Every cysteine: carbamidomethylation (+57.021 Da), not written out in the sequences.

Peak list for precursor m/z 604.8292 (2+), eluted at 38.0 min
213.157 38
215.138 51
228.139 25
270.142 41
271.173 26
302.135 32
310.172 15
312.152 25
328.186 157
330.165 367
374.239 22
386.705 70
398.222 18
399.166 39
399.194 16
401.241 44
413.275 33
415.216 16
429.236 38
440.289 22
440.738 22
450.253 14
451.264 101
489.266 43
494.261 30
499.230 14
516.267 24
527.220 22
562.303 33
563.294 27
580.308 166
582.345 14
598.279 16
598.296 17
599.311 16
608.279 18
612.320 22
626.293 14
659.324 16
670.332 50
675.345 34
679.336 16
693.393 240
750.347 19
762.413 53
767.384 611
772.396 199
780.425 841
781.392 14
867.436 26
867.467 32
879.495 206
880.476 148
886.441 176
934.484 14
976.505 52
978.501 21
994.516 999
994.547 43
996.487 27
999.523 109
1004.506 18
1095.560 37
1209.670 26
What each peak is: 451.264 y3 | 580.308 y4 | 693.393 y5 | 780.425 y6 | 879.495 y7 | 994.516 y8 | 215.138 b2 | 330.165 b3 | 429.236 b4 | 516.267 b5 | 271.173 y2-NH3 | 562.303 y4-H2O | 762.413 y6-H2O | 976.505 y8-H2O | 312.152 b3-H2O | 401.241 a4 | 302.135 int DVS | 328.186 int IDV | 415.216 int IDVS
What it could be:
  TIDVSIEYLR [99%]
Formula: C54H89N13O18 | Calculated monoisotopic mass: 1207.6449 Da | Species: Caulobacter vibrioides

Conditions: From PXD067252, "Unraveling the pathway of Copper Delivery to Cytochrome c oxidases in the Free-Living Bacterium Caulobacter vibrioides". Species sampled: Caulobacter vibrioides NA1000. Sample conditions: strain: NA1000; material: whole cells. Proteins were subjected to digestion with trypsin. Mass spectrometer used: timsTOF Pro.